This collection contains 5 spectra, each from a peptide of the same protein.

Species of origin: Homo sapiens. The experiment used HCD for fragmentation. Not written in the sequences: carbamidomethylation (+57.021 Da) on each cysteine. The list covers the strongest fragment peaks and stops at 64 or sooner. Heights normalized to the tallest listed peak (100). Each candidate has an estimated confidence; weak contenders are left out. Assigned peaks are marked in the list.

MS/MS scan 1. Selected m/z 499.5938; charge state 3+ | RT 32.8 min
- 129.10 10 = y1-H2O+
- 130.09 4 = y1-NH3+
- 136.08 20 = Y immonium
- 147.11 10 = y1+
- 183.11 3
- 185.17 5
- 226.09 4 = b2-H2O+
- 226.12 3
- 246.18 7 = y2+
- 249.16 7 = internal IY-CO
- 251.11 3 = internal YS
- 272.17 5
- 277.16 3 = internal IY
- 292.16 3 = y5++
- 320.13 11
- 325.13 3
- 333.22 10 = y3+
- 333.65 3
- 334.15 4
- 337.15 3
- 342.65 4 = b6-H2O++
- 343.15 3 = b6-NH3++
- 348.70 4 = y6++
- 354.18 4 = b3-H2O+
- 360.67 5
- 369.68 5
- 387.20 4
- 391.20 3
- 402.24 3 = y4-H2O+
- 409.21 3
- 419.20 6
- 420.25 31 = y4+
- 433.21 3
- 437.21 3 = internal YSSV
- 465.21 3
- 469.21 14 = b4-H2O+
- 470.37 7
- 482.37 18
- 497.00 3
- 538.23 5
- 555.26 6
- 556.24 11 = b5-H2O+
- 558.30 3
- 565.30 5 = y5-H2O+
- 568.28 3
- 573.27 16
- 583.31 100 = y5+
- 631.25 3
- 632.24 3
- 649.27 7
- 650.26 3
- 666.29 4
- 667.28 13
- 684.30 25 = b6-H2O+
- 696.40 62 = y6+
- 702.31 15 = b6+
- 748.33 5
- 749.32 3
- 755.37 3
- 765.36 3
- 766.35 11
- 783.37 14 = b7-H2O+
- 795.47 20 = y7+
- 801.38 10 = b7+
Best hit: ENKDSQVIYSSVK - firm

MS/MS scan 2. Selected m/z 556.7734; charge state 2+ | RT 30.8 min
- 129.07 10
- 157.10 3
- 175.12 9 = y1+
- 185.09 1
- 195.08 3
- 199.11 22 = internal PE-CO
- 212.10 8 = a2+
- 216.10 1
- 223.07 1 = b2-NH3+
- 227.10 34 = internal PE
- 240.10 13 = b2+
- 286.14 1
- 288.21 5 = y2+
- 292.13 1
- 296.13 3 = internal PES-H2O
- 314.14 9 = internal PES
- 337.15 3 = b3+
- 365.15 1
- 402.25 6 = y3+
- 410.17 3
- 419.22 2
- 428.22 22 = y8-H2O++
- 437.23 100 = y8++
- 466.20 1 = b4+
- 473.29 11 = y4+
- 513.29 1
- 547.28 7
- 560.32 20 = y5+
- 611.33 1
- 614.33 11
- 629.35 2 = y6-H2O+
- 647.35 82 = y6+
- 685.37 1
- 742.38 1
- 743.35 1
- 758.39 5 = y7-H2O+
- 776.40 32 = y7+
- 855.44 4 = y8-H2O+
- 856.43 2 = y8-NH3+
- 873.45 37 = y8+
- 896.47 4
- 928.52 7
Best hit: (pyro)-QQPESSANIR - firm

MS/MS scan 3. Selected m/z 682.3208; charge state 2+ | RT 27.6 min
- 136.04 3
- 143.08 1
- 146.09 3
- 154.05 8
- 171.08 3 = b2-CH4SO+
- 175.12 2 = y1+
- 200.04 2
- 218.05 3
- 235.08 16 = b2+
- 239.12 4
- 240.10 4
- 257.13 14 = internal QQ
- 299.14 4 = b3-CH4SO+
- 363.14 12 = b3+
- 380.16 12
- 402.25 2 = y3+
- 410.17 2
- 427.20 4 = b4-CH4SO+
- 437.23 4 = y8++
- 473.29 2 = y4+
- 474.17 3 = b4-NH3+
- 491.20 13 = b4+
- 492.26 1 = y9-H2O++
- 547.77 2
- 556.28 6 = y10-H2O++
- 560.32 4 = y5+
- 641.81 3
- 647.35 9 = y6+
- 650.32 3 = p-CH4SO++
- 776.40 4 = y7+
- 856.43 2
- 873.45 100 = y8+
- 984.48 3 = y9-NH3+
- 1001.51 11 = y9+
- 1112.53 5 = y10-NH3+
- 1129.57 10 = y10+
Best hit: SM(ox)QQPESSANIR - firm

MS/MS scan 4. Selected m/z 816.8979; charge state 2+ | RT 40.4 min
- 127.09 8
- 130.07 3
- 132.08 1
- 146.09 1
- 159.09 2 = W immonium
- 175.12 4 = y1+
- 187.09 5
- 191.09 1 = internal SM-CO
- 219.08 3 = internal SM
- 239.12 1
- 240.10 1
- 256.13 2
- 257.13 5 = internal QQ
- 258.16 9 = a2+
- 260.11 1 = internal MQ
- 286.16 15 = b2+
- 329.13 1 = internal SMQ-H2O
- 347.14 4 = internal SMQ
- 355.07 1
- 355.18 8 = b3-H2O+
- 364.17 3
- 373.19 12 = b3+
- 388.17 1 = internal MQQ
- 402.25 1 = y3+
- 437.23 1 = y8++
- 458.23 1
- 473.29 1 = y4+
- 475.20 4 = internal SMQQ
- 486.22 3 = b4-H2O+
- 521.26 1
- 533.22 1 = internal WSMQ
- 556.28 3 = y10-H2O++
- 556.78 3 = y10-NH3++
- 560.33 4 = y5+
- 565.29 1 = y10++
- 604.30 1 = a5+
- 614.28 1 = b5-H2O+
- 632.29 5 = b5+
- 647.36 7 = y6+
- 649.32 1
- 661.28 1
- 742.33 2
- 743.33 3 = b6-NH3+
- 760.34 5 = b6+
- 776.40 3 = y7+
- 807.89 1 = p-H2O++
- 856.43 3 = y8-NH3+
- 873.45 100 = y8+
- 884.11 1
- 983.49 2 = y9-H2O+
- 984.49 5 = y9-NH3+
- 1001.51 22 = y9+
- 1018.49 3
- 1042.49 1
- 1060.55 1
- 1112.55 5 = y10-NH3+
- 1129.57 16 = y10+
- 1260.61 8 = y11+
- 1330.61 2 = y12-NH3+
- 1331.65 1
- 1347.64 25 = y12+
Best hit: VWSMQQPESSANIR - firm

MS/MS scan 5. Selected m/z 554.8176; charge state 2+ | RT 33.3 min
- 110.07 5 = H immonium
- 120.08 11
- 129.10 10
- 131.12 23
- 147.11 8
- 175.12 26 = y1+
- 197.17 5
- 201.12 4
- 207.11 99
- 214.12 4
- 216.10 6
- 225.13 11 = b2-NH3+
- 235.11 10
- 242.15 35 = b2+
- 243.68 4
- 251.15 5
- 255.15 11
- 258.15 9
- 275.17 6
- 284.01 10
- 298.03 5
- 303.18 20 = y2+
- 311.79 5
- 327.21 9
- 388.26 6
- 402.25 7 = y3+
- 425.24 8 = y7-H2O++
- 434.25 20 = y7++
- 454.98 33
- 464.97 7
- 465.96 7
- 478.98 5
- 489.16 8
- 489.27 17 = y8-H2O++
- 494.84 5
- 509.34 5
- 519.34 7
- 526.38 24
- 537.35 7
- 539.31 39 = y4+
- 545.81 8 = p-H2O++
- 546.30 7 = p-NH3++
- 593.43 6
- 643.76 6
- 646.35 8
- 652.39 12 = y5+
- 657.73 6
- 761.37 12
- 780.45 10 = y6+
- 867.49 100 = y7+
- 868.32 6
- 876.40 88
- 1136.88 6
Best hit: LQSQIHVQR - firm

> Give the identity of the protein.
Fc receptor-like protein 2 (FCRL2, Q96LA5).

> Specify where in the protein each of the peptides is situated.
LQSQIHVQR (191-199), VWSMQQPESSANIR (477-490), SMQQPESSANIR (479-490), QQPESSANIR (481-490), ENKDSQVIYSSVK (494-506).

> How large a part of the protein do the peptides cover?
Covered: 36 of 508 residues = 7%.